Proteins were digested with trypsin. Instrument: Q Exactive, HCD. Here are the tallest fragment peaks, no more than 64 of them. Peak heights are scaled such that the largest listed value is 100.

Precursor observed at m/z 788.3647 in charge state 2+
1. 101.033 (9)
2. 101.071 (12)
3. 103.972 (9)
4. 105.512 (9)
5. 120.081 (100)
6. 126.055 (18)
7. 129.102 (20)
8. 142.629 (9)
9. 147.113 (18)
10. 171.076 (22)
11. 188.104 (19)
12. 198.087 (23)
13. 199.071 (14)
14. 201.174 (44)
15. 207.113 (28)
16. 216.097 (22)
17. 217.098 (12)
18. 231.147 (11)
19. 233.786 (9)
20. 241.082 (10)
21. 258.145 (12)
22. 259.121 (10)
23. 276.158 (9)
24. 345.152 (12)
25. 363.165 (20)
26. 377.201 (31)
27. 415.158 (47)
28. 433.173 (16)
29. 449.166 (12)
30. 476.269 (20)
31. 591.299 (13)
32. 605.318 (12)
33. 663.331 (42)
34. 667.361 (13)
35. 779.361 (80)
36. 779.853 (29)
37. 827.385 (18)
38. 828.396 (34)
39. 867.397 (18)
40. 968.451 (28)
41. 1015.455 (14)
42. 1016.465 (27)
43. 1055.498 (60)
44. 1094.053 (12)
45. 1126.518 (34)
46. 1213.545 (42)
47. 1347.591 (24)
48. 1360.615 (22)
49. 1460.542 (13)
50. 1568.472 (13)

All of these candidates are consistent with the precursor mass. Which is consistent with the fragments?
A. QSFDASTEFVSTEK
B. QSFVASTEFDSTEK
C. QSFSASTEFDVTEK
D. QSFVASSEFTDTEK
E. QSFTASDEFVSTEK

Candidate C, QSFSASTEFDVTEK. The b and y ion matches total 7 for A, 7 for B, 13 for C, 7 for D and 7 for E.

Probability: 99%
Peak annotations:
| m/z | ion |
|---|---|
| 101.071 | a1 |
| 120.081 | Imm-F |
| 129.102 | y1-H2O |
| 147.113 | y1 |
| 188.104 | a2 |
| 198.087 | b2-H2O |
| 199.071 | b2-NH3 |
| 216.097 | b2 |
| 258.145 | y2-H2O |
| 276.158 | y2 |
| 345.152 | b3-H2O |
| 363.165 | b3 |
| 377.201 | y3 |
| 433.173 | b4-NH3 |
| 476.269 | y4 |
| 591.299 | y5 |
| 779.361 | parent-H2O²⁺ |
| 779.853 | parent-NH3²⁺ |
| 867.397 | y7 |
| 968.451 | y8 |
| 1055.498 | y9 |
| 1126.518 | y10 |
| 1213.545 | y11 |
| 1360.615 | y12 |